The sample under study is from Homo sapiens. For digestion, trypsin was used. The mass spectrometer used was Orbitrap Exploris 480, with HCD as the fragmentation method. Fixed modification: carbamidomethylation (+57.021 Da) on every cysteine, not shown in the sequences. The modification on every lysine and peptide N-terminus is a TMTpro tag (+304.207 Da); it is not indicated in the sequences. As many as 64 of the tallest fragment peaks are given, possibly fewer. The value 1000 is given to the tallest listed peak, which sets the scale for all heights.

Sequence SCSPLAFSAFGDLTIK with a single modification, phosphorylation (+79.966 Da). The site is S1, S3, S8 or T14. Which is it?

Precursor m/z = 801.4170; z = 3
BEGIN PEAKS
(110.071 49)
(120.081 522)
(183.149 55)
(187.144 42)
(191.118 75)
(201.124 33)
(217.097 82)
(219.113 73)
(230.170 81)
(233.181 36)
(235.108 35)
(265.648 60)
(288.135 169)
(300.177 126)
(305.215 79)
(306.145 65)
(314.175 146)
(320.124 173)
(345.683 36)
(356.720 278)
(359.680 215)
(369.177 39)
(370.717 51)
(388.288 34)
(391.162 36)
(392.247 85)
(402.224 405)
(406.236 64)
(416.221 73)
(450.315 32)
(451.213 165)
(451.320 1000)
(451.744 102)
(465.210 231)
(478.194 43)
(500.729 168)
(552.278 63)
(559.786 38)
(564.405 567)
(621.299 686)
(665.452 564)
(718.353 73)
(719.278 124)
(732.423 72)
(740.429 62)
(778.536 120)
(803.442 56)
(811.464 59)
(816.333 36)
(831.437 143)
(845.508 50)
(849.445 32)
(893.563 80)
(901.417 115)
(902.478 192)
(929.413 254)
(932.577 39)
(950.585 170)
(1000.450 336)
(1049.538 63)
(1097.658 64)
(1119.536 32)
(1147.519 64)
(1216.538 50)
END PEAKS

The ion evidence from b1 at 392.247 and b2 at 552.278 matches a modified S3 and not a modification on S1. b3 at 719.278, b5 at 929.413 and b6 at 1000.450 will fit S3 but will not fit S8. y3 at 665.452, b5 at 929.413 and b6 at 1000.450 can be matched with the modification on S3, but not with it on T14. Modified at S3: SCS[+79.9663]PLAFSAFGDLTIK.

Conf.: near certain
Assigned peaks: 120.081 = imm(F); 191.118 = int(AF-CO); 217.097 = int(FS-H2O); 219.113 = int(AF); 235.108 = int(FS); 288.135 = int(AFS-H2O); 305.215 = cleaved tag; 306.145 = int(AFS); 320.124 = int(FGD); 391.162 = int(AFGD); 392.247 = b1; 451.320 = y1; 552.278 = b2; 564.405 = y2; 621.299 = b3-H3PO4; 665.452 = y3; 718.353 = b4-H3PO4; 719.278 = b3; 778.536 = y4; 816.333 = b4; 831.437 = b5-H3PO4; 893.563 = y5; 901.417 = a5; 902.478 = b6-H3PO4; 929.413 = b5; 932.577 = y6-H2O; 950.585 = y6; 1000.450 = b6; 1049.538 = b7-H3PO4; 1097.658 = y7; 1147.519 = b7; 1216.538 = b8-H2O